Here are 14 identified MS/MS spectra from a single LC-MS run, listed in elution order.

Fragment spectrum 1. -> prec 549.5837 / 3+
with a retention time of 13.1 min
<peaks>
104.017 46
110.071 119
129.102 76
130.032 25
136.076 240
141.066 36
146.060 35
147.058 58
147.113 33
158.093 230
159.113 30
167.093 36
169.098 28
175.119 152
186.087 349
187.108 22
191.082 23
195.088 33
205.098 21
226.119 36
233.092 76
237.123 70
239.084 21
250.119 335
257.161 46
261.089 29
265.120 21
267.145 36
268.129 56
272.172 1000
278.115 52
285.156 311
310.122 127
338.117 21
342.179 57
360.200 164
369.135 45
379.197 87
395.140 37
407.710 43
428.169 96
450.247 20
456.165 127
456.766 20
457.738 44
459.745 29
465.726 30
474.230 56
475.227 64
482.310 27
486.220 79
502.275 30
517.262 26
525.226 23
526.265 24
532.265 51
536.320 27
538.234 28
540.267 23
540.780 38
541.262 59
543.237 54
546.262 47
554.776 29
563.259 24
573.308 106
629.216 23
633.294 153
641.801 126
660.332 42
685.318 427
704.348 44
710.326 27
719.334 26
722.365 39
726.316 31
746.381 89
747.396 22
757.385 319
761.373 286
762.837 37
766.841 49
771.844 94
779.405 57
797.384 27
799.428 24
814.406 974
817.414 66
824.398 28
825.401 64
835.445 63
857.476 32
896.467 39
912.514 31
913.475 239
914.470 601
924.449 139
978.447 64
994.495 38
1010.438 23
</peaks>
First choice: NYSC[+71.0371]GHPALSADGQR
Probability correct: 0.90
Ion assignments:
110.071	imm. H
136.076	imm. Y
158.093	y1-17
175.119	y1
250.119	a2
261.089	b2-17
265.120	y5-17^2
278.115	b2
360.200	y3
369.135	int. C[+71.0371]GH
456.165	int. SC[+71.0371]GH
457.738	y9^2
475.227	y4
517.262	y10-18^2
526.265	y10^2
546.262	y5
554.776	y11^2
633.294	y6
641.801	y12^2
685.318	y13^2
746.381	y7
766.841	y14^2
817.414	y8
896.467	y9-18
914.470	y9
Likely also present: NAVGPSVSDPR/2 at m/z 549.78, with b2 186.087, y2 272.172, b3 285.156, b4 342.179, y4 474.230, y6 660.332, y7 757.385, y8 814.406, y9 913.475

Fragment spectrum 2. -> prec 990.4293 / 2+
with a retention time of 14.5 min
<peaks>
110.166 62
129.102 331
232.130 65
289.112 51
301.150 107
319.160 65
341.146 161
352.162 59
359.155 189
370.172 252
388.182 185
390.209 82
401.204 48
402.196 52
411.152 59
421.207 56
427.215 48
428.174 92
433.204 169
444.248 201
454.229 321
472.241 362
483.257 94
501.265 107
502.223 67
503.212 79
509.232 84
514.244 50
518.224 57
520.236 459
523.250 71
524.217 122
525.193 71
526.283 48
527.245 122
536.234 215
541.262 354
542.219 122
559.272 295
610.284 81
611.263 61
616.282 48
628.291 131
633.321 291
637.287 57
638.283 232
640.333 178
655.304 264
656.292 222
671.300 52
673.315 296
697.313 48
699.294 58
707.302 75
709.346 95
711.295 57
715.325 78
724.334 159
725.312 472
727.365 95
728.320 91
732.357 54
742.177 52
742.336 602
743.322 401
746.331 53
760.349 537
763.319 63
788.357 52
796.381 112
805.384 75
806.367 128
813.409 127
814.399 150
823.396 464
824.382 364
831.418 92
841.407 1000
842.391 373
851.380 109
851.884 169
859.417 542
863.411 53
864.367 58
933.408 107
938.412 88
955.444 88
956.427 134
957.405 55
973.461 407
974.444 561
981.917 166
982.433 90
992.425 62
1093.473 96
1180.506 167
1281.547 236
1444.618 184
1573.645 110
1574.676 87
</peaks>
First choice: DYKEYTSTQTEEDNTR
Probability correct: 0.90
Mods: none
Calculated monoisotopic mass: 1978.8392 Da
Bond coverage: 10 of 15
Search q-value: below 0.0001
Ion assignments:
390.209	y3
518.224	b4-18
536.234	b4
671.300	a5
699.294	b5
763.319	y6
851.380	y14^2
851.884	y14^2 M+1
864.367	y7
981.917	prec-17^2
992.425	y8
1093.473	y9
1180.506	y10
1281.547	y11
1444.618	y12
1573.645	y13

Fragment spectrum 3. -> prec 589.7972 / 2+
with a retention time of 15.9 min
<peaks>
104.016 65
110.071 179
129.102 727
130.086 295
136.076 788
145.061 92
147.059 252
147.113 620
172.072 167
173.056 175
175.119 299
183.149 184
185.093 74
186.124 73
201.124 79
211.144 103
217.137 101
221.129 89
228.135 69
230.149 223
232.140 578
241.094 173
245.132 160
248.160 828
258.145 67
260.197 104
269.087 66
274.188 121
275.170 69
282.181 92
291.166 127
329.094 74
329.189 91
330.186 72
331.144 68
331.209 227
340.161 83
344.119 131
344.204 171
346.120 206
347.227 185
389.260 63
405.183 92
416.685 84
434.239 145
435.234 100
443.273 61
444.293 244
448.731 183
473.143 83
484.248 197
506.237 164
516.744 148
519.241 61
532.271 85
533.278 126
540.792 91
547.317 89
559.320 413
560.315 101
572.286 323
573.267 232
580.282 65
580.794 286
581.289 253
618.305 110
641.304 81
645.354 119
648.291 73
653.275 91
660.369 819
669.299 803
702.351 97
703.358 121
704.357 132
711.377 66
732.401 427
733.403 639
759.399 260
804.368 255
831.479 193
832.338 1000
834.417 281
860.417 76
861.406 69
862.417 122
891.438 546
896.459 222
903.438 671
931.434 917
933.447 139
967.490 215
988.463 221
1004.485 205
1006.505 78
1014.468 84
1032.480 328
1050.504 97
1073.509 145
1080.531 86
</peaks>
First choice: RGEYYYVTK
Probability correct: 0.98
Mods: none
Calculated monoisotopic mass: 1177.5768 Da
Bond coverage: 5 of 8
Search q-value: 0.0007
Ion assignments:
129.102	y1-18
130.086	y1-17
136.076	imm. Y
147.113	y1
230.149	y2-18
248.160	y2
347.227	y3
416.685	b6^2
506.237	b4
516.744	b8^2
580.794	prec-18^2
581.289	prec-17^2
641.304	a5
669.299	b5
903.438	a7
931.434	b7
1004.485	a8
1014.468	b8-18
1032.480	b8

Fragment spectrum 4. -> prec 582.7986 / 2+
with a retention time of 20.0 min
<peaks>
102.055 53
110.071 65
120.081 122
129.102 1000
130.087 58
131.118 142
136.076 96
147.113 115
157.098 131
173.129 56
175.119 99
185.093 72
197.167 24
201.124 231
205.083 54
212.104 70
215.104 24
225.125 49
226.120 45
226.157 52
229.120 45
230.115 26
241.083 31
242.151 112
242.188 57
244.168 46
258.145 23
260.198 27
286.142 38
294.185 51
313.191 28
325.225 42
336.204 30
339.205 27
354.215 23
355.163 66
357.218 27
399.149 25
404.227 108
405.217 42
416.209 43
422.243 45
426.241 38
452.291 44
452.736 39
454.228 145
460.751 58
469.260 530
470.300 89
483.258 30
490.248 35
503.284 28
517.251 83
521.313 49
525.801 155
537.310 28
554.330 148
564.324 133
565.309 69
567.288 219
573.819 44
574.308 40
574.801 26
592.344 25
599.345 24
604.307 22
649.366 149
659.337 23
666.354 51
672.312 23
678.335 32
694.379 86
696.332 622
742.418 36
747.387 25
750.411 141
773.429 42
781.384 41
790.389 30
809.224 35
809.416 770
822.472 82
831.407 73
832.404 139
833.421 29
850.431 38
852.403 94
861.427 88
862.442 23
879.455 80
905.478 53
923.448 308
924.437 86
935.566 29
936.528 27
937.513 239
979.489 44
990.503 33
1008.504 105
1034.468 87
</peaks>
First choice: GVEETGAVQFK
Probability correct: 0.99
Mods: none
Calculated monoisotopic mass: 1163.5823 Da
Bond coverage: 9 of 10
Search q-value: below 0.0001
Ion assignments:
102.055	imm. E
120.081	imm. F
129.102	a2
130.087	y1-17
147.113	y1
157.098	b2
212.104	int. TGA-18
230.115	int. TGA
258.145	a3
286.142	b3
294.185	y2
405.217	y3-17
422.243	y3
521.313	y4
592.344	y5
649.366	y6
750.411	y7
862.442	y8-17
879.455	y8
990.503	y9-18
1008.504	y9
Likely also present: DIKIEYGATR/2 at m/z 583.32, with y1 175.119, b2 229.120, y4 404.227, b4 470.300, y5 567.288, b5 599.345, y6 696.332, y7 809.416, y8 937.513

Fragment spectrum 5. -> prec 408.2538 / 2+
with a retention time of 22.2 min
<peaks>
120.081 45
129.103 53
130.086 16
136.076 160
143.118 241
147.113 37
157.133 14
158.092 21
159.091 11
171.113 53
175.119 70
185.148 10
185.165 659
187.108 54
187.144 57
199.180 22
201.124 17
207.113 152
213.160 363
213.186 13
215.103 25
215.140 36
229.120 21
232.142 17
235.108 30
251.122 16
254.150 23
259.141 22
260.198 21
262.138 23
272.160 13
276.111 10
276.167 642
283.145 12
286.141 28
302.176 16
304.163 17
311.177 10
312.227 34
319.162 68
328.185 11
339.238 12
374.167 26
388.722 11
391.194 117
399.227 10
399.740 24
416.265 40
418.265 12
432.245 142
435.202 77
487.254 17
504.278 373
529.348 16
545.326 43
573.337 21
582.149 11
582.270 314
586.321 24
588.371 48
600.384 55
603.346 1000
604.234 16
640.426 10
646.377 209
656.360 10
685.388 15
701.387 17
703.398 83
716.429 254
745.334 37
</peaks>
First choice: VLVLDTR
Probability correct: 0.99
Mods: none
Calculated monoisotopic mass: 814.4913 Da
Bond coverage: 6 of 6
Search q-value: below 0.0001
Ion assignments:
158.092	y1-17
175.119	y1
185.165	a2
201.124	int. LD-28
213.160	b2
229.120	int. LD
259.141	y2-17
276.167	y2
302.176	y5^2
312.227	b3
328.185	int. VLD
374.167	y3-17
391.194	y3
399.740	prec-17^2
487.254	y4-17
504.278	y4
586.321	y5-17
603.346	y5
716.429	y6

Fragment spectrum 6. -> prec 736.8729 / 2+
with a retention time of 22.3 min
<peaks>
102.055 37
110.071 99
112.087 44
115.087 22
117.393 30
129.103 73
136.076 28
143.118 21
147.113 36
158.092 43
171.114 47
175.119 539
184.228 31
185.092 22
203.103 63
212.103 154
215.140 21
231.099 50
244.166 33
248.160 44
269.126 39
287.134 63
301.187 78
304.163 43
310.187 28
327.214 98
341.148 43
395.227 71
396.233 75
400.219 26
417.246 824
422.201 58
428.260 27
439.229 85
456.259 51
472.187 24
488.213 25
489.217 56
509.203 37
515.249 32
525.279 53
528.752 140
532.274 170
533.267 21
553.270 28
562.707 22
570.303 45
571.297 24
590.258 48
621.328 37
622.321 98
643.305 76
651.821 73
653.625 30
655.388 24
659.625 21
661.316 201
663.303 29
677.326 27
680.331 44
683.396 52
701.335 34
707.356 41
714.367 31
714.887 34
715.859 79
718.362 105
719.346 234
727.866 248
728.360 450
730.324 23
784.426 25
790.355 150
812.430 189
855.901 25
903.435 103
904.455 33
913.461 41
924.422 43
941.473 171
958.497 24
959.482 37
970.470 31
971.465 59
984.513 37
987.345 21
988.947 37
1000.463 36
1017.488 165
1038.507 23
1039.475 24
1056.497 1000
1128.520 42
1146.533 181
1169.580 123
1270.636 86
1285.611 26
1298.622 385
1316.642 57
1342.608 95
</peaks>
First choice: IGRENLEEDLER
Probability correct: 0.99
Mods: none
Calculated monoisotopic mass: 1471.7267 Da
Bond coverage: 11 of 11
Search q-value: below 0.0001
Ion assignments:
102.055	imm. E
112.087	imm. R-17
143.118	a2
158.092	y1-17
171.114	b2
175.119	y1
287.134	y2-17
304.163	y2
310.187	b3-17
327.214	b3
400.219	y3-17
417.246	y3
428.260	a4
439.229	b4-17
456.259	b4
515.249	y4-17
528.752	b9^2
532.274	y4
553.270	b5-17
570.303	b5
643.305	y5-18
651.821	y10^2
661.316	y5
680.331	y11^2
727.866	prec-18^2
728.360	prec-17^2
790.355	y6
812.430	b7
903.435	y7
941.473	b8
1000.463	y8-17
1017.488	y8
1039.475	b9-17
1056.497	b9
1128.520	y9-18
1146.533	y9
1169.580	b10
1270.636	a11
1285.611	y10-17
1298.622	b11
1342.608	y11-17

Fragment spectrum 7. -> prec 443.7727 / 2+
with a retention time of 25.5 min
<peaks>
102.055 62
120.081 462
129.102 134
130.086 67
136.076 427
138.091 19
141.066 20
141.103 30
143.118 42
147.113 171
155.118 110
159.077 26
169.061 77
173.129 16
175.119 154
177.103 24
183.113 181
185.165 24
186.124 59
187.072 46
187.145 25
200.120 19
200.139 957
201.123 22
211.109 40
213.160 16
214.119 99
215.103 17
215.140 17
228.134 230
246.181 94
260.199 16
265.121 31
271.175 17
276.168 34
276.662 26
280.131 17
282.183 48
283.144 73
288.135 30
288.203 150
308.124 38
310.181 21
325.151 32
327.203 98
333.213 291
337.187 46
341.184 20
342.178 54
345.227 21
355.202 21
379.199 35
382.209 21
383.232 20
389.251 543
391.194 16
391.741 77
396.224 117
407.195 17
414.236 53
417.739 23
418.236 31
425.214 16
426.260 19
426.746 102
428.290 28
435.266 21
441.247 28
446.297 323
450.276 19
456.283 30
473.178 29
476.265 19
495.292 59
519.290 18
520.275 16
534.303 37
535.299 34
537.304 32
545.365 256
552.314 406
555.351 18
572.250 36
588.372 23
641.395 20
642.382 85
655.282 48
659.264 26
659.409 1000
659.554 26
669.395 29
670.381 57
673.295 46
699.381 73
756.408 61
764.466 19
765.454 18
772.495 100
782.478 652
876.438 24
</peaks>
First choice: NLNVLSVK
Probability correct: 0.99
Mods: none
Calculated monoisotopic mass: 885.5284 Da
Bond coverage: 7 of 7
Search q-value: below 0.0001
Ion assignments:
129.102	y1-18
130.086	y1-17
147.113	y1
173.129	int. LS-28
183.113	int. LS-18
185.165	int. VL-28
186.124	int. NV-28
200.139	a2
201.123	int. LS
211.109	b2-17
213.160	int. VL
214.119	int. NV
215.140	y4-17^2
228.134	b2
246.181	y2
325.151	b3-17
327.203	int. LNV
333.213	y3
342.178	b3
414.236	int. NVLS
428.290	y4-18
441.247	b4
446.297	y4
537.304	b5-17
545.365	y5
641.395	y6-18
642.382	y6-17
659.409	y6
772.495	y7
Likely also present: EGFYTIR/2 at m/z 443.23, with y1 175.119, b2 187.072, y2 288.203, y3 389.251, y4 552.314, y5 699.381, y6 756.408

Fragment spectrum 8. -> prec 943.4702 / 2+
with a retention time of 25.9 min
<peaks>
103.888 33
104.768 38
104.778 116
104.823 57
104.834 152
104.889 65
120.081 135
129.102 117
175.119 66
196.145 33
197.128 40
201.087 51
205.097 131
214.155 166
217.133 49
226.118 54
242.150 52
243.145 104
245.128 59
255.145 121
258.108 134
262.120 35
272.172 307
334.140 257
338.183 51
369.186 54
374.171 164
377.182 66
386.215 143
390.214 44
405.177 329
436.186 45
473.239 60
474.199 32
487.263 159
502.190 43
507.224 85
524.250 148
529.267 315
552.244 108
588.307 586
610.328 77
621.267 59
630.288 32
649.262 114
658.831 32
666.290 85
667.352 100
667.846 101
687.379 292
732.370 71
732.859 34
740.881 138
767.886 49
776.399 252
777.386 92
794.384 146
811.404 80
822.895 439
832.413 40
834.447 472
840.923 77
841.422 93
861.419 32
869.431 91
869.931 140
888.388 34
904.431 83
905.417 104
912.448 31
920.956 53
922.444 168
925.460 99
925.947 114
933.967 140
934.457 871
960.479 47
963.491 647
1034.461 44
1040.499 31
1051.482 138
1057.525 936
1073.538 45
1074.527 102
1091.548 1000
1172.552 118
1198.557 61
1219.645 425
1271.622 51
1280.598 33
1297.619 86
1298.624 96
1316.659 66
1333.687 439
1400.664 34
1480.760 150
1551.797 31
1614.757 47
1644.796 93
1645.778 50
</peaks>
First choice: QIPFEVDPPMHKEYR
Probability correct: 0.98
Mods: none
Calculated monoisotopic mass: 1884.9193 Da
Bond coverage: 8 of 14
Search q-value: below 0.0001
Ion assignments:
120.081	imm. F
175.119	y1
214.155	a2
242.150	b2
338.183	y2
374.171	int. PFE
473.239	int. PFEV
529.267	y8^2
811.404	b7-18
822.895	y13^2
934.457	prec-18^2
960.479	y7
1040.499	y8-17
1057.525	y8
1172.552	y9
1271.622	y10
1400.664	y11
1644.796	y13
Likely also present: FGEAFNKQEFVTTNPR/2 at m/z 942.97, with b2 205.097, y2 272.172, b3 334.140, y3 386.215, b4 405.177, y4 487.263, b5 552.244, y5 588.307, b6 666.290, y6 687.379, b7 794.384, y7 834.447, b8 922.444, y8 963.491, b9 1051.482, y9 1091.548, b10 1198.557, y10 1219.645, b11 1297.619, y11 1333.687, y12 1480.760, y13 1551.797

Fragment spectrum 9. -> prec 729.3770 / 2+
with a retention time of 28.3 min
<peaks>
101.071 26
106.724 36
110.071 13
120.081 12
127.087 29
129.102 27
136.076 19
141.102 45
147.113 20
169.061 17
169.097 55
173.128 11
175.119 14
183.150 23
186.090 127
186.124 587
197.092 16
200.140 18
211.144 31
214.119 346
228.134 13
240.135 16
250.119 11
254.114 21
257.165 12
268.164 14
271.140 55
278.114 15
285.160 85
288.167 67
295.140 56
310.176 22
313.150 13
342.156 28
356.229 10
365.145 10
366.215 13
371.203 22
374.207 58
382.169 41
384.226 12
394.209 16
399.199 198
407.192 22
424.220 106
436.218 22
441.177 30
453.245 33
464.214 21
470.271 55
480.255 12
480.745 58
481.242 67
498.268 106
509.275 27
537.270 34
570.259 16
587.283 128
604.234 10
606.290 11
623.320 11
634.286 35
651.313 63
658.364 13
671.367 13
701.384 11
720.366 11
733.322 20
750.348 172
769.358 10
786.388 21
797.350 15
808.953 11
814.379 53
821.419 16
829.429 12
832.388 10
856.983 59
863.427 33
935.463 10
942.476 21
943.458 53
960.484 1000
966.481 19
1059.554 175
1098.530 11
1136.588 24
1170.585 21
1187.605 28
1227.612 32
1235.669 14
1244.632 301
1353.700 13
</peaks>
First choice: NVGQVPIYYNYK
Probability correct: 0.99
Mods: none
Calculated monoisotopic mass: 1456.7351 Da
Bond coverage: 10 of 11
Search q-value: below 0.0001
Ion assignments:
101.071	imm. Q
129.102	y1-18
136.076	imm. Y
147.113	y1
183.150	int. PI-28
186.124	a2
197.092	b2-17
200.140	int. QV-28
211.144	int. PI
214.119	b2
228.134	int. QV
250.119	int. YN-28
254.114	b3-17
271.140	b3
278.114	int. YN
310.176	y2
371.203	a4
374.207	int. PIY
382.169	b4-17
384.226	int. VGQV
399.199	b4
407.192	y3-17
424.220	y3
441.177	int. YYN
470.271	a5
480.255	b5-18
480.745	y7^2
481.242	b5-17
498.268	b5
537.270	int. PIYY
570.259	y4-17
587.283	y4
651.313	int. PIYYN
720.366	prec-18^2
733.322	y5-17
750.348	y5
814.379	int. PIYYNY
863.427	y6
943.458	y7-17
960.484	y7
1059.554	y8
1170.585	y9-17
1187.605	y9
1227.612	y10-17
1244.632	y10

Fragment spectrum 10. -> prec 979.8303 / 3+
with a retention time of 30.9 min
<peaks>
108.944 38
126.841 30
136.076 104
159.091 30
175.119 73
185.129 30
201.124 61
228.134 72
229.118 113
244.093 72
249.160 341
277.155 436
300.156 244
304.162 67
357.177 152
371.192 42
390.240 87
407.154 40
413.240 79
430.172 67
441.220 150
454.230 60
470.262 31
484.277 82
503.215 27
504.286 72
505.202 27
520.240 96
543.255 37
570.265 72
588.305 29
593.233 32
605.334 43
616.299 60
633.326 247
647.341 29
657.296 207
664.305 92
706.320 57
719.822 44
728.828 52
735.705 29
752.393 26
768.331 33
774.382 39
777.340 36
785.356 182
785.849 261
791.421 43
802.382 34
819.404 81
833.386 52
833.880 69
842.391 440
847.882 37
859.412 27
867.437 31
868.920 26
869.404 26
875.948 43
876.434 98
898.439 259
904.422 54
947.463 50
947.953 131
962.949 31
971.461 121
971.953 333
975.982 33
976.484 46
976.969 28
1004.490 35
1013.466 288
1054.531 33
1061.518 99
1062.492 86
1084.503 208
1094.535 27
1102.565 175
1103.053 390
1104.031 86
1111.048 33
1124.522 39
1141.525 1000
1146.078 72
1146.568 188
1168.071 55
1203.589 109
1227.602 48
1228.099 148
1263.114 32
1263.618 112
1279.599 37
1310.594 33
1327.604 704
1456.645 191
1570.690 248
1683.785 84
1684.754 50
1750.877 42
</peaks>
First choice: DLALAYSPGVAEPC[+71.0371]LEIEKDKENAYK
Probability correct: 0.90
Ion assignments:
136.076	imm. Y
201.124	a2
229.118	b2
300.156	b3
413.240	b4
484.277	b5
647.341	b6
752.393	y6
867.437	y7
875.948	y14^2
975.982	y16^2
976.484	y16^2 M+1
1102.565	y19^2
1146.078	y20^2
1227.602	y21^2
1263.114	y22^2
1750.877	y14
Likely also present: YIINEWGADLQSEHER/2 at m/z 980.47, with y1 175.119, b2 277.155, y2 304.162, b3 390.240, y3 441.220, b4 504.286, y4 570.265, b5 633.326, y5 657.296, y6 785.356, b6 819.404, b7 876.434, y7 898.439, b8 947.463, y8 1013.466, b9 1062.492, y9 1084.503, y10 1141.525, y11 1327.604, y12 1456.645, y13 1570.690, y14 1683.785

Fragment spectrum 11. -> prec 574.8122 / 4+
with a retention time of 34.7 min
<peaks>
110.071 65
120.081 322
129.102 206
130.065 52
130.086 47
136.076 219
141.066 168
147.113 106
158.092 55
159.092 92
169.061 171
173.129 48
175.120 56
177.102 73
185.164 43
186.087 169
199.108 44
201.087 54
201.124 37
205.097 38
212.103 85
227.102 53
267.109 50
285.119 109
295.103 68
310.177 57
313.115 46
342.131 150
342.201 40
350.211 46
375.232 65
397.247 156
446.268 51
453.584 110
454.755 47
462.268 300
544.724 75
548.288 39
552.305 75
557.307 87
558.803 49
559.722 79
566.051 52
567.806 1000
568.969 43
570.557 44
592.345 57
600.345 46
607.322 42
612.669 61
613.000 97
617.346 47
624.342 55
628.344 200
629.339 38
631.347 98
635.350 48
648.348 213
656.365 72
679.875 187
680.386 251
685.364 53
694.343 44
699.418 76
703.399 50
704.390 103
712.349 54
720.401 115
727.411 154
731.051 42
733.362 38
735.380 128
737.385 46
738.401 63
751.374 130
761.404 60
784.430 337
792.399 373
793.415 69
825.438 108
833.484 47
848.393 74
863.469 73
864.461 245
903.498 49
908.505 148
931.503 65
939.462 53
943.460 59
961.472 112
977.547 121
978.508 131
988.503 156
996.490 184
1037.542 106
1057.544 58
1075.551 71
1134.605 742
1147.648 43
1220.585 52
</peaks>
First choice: ANGSIQHIDIIPEDIKELYK
Probability correct: 0.99
Mods: none
Calculated monoisotopic mass: 2295.2111 Da
Bond coverage: 14 of 19
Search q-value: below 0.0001
Ion assignments:
110.071	imm. H
129.102	y1-18
130.086	y1-17
136.076	imm. Y
147.113	y1
158.092	a2
169.061	b2-17
186.087	b2
310.177	y2
313.115	b4-17
342.131	int. PED
342.201	int. IDI
397.247	y6^2
454.755	y7^2
552.305	y4
558.803	y9-18^2
567.806	y9^2
570.557	prec-17^4
624.342	y10^2
656.365	y16^3
680.386	y5
685.364	y17^3
704.390	y18^3
712.349	int. PEDIKE
738.401	y12^2
863.469	y14^2
864.461	b16-17^2
908.505	y7
1037.542	y8
1075.551	b19^2
1134.605	y9
Likely also present: GDRVSLVGFGSWSVTR/3 at m/z 574.97, with y1 175.120, y3 375.232, y4 462.268, b6 628.344, y5 648.348, b7 727.411, y6 735.380, b8 784.430, y7 792.399, b9 931.503, y8 939.462, y9 996.490

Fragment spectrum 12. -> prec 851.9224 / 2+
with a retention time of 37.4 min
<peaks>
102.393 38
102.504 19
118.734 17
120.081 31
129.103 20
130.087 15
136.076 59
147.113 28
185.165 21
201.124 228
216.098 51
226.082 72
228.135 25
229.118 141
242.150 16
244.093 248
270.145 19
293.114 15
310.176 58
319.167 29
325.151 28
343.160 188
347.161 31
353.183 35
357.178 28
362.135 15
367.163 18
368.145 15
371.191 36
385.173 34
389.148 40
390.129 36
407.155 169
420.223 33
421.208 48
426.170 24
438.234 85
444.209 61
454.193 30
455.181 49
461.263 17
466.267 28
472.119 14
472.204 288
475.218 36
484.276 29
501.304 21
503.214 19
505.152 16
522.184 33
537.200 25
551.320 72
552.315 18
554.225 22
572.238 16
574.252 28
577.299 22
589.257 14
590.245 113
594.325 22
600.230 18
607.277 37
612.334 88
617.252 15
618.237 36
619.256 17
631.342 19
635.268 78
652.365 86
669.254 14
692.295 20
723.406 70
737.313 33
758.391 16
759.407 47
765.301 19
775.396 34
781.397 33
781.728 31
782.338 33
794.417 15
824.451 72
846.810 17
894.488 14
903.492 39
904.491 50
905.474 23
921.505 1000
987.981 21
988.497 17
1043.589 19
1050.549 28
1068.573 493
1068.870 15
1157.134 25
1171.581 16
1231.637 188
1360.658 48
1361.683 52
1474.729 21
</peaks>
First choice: DLNEYFPTATLQYK
Probability correct: 0.99
Mods: none
Calculated monoisotopic mass: 1701.8250 Da
Bond coverage: 12 of 13
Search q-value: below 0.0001
Ion assignments:
120.081	imm. F
129.103	y1-18
130.087	y1-17
136.076	imm. Y
147.113	y1
201.124	a2
216.098	int. NE-28
226.082	int. NE-18
228.135	int. LN
229.118	b2
242.150	int. LQ
244.093	int. NE
270.145	int. PTA
293.114	int. EY
310.176	y2
325.151	b3-18
343.160	b3
357.178	int. LNE
371.191	int. PTAT
389.148	int. NEY-18
407.155	int. NEY
420.223	y3-18
421.208	y3-17
438.234	y3
444.209	a4
454.193	b4-18
455.181	b4-17
472.204	b4
484.276	int. PTATL
551.320	y4
554.225	int. NEYF
607.277	a5
612.334	int. PTATLQ
617.252	b5-18
618.237	b5-17
635.268	b5
652.365	y5
723.406	y6
765.301	b6-17
782.338	b6
824.451	y7
903.492	y8-18
921.505	y8
1068.573	y9
1231.637	y10
1474.729	y12

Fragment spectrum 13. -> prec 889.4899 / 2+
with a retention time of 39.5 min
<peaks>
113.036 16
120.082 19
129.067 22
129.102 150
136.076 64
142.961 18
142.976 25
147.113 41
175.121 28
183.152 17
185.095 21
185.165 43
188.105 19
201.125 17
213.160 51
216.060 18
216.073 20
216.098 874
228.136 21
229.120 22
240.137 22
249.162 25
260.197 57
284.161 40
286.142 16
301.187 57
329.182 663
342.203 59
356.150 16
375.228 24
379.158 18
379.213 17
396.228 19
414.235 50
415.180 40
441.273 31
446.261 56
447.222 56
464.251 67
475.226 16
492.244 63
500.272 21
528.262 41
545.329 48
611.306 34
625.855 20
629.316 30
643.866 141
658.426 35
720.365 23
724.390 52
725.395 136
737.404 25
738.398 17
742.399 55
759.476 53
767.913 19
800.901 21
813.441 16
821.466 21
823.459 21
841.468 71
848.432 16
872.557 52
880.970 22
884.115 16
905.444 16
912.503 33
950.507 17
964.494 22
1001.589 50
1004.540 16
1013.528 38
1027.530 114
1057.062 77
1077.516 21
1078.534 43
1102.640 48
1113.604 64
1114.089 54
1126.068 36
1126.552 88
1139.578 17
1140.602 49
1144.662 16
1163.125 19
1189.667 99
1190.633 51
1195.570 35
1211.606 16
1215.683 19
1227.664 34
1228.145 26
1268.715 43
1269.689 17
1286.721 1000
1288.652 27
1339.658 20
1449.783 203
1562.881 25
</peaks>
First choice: TNIYPSTELTLVADIK
Probability correct: 0.90
Mods: none
Calculated monoisotopic mass: 1776.9509 Da
Bond coverage: 11 of 15
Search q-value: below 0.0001
Ion assignments:
129.102	y1-18
136.076	imm. Y
147.113	y1
185.165	int. LV-28
188.105	a2
201.125	int. DI-28
213.160	int. LV
216.098	b2
228.136	int. NI
229.120	int. DI
260.197	y2
286.142	int. PST
301.187	a3
329.182	b3
375.228	y3
415.180	int. PSTE
446.261	y4
464.251	a4
492.244	b4
545.329	y5
629.316	int. PSTELT
643.866	y12^2
725.395	y13^2
880.970	prec-17^2
1001.589	y9
1102.640	y10
1189.667	y11
1268.715	y12-18
1269.689	y12-17
1286.721	y12
1449.783	y13
1562.881	y14

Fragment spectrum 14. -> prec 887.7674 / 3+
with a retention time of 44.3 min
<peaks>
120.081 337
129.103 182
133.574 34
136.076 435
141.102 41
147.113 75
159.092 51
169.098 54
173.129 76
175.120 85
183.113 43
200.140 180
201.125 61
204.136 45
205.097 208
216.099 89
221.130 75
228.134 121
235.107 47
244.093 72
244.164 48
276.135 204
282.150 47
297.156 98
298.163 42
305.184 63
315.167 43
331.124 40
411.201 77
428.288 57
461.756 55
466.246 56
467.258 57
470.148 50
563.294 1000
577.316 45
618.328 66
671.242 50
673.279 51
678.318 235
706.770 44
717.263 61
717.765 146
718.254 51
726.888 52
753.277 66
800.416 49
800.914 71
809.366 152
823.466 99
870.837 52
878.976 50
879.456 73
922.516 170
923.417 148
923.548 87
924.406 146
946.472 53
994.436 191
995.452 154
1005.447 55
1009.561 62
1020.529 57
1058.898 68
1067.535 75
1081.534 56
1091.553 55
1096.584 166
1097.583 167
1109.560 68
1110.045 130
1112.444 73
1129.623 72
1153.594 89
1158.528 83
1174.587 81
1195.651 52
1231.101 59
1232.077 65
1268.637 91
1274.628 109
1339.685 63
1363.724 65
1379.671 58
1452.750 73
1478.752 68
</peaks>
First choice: ISNEGGEDFLFLADSGWYLNKTGK
Probability correct: 0.99
Mods: none
Calculated monoisotopic mass: 2660.2758 Da
Bond coverage: 14 of 23
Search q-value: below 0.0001
Ion assignments:
120.081	imm. F
129.103	y1-18
136.076	imm. Y
147.113	y1
159.092	imm. W
173.129	a2
183.113	b2-18
201.125	b2
204.136	y2
244.093	int. EGG
297.156	b3-18
305.184	y3
315.167	b3
331.124	int. SNE
577.316	y10^2
726.888	y13^2
800.416	y14^2
800.914	y14^2 M+1
823.466	y7
1009.561	y8
1109.560	y20^2
1153.594	y10
1231.101	y22^2
1268.637	y11
1274.628	y23^2
1339.685	y12
1452.750	y13

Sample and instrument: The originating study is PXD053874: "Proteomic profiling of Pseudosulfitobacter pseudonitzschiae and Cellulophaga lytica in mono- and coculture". The study's record names Cellulophaga lytica and Pseudosulfitobacter pseudonitzschiae. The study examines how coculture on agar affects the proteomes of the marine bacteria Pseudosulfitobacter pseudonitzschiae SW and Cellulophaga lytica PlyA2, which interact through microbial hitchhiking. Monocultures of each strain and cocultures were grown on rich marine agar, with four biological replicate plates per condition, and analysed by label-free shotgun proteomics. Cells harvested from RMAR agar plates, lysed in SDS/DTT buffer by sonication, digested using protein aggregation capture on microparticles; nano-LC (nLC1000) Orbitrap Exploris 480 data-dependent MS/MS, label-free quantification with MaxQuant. The protease here was trypsin. The instrument was Orbitrap Exploris 480, and the fragmentation method was HCD.